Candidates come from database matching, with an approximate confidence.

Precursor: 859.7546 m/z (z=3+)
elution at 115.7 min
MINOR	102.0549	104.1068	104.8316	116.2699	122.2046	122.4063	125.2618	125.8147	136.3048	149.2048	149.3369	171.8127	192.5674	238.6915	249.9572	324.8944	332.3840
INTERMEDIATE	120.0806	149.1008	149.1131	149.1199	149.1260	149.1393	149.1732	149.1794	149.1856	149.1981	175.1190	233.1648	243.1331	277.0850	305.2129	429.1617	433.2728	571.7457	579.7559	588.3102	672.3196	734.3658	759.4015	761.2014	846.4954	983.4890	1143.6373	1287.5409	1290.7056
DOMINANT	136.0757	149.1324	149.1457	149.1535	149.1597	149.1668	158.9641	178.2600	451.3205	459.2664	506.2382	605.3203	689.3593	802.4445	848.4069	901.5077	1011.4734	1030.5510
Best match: (+304.21)-QGDENYM(+15.99)EFLEVLTEGLNR, high, 99%
Modifications: a TMTpro tag on the N-terminus and oxidation on M7; Theoretical neutral mass: 2576.2389 Da; Intensity explained: 43%; Bonds covered: 14 of 18; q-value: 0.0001; Organism: Mus musculus; Observed mass: 2576.242 Da
Fragment annotation:
* 175.1190 = y_1
* 459.2664 = y_4
* 588.3102 = y_5
* 689.3593 = y_6
* 802.4445 = y_7
* 901.5077 = y_8
* 1030.5510 = y_9
* 1143.6373 = y_10
* 1290.7056 = y_11
* 433.2728 = b_1
* 605.3203 = b_3
* 734.3658 = b_4
* 848.4069 = b_5
* 1011.4734 = b_6
* 1287.5409 = b_8
* 243.1331 = int LE
* 277.0850 = int M(+15.99)E
* 102.0549 = E immonium
* 120.0806 = F immonium
* 136.0757 = Y immonium
* 305.2129 = tag ion

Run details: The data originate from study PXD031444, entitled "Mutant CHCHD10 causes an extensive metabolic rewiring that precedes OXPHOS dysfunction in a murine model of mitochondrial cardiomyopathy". Species of origin: Mus musculus. The sample: material: heart. Protease for the digest: trypsin. The fragmentation method was HCD, and the measurements were made on Orbitrap Fusion Lumos.